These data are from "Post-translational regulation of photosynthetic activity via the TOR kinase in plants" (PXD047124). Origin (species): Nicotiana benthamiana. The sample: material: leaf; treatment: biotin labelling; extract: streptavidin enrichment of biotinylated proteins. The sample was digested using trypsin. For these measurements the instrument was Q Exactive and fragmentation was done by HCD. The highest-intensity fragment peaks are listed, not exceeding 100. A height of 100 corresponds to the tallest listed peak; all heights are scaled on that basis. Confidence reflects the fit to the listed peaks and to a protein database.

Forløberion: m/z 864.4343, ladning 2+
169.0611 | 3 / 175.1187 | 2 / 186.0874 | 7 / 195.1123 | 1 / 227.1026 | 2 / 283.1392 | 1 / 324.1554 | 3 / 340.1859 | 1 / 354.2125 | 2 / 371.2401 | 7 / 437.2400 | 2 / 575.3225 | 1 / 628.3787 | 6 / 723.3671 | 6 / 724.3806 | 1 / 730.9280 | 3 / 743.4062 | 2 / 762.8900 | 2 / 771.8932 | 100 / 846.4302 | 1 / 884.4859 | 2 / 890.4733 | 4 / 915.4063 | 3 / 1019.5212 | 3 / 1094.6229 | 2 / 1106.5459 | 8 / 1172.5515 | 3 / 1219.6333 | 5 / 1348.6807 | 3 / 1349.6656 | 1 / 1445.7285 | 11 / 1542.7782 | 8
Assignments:
175.1187: y1 +R
371.2401: y3 +PV
628.3787: y6 +SAV
743.4062: y7 +D
890.4733: y8 +F
1019.5212: y9 +E
1106.5459: y10 +S
1219.6333: y11 +L
1348.6807: y12 +E
1445.7285: y13 +P
723.3671: y13^2
1542.7782: y14 +P
771.8932: y14^2
186.0874: b2 +GQ
283.1392: b3 +P
354.2125: y3-17
762.8900: y14-18^2
169.0611: b2-17
195.1123: int. PP
227.1026: int. PE
324.1554: int. PPE
340.1859: int. PEL
437.2400: int. PPEL
Peptide: GQPPELSEFDSAVPVR
Confidence: 99%
Mods: none
Molecular formula: C76H118N20O26
Precursor error: +0.8 ppm
Matched intensity: 92%
Bonds covered: 11 of 15
Measured neutral mass: 1726.854 Da
Residues the ladder does not order: G1-Q2, S11-V13, P14-V15